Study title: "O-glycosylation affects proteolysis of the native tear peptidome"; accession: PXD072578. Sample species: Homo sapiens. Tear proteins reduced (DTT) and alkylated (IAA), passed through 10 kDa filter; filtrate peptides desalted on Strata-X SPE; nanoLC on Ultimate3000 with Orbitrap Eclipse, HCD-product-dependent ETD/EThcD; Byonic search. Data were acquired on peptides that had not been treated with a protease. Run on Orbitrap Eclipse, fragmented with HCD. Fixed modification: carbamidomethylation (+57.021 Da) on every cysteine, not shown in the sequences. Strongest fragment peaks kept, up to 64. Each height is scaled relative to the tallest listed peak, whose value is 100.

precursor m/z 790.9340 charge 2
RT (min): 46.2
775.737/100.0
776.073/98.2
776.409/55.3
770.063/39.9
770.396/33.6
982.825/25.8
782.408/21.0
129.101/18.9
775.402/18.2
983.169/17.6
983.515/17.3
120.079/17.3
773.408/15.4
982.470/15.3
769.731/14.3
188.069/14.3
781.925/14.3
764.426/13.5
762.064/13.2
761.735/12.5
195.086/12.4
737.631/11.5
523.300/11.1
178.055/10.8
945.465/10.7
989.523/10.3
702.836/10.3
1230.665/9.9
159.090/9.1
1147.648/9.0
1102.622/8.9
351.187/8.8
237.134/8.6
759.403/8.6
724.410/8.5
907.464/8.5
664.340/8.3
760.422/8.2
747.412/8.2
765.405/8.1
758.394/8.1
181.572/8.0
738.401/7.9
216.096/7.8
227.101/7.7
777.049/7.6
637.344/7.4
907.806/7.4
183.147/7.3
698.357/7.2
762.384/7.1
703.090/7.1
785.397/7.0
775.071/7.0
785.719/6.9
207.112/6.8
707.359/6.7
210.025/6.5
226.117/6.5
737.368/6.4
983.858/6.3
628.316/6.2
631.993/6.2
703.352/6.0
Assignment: GHRQLSLPRFPSVS, probability 90%
Molecular formula: C70H113N23O19; Backbone bonds with an ion: 6 of 13; Protein match: Proline-rich protein 4 (PRR4, Q16378); Residues: 98-111; Taxon: Homo sapiens; Precursor neutral mass: 1579.853 Da; Order not shown by the fragments: G1-H2, S6-R9, F10-V13
Fragment matches:
120.079,imm F
195.086,b2+
351.187,b3+
523.300,b9++
738.401,b13++
775.402,b7-NH3+
781.925,precursor-H2O++
782.408,precursor-NH3++
989.523,y9+
1102.622,y10+
1230.665,y11+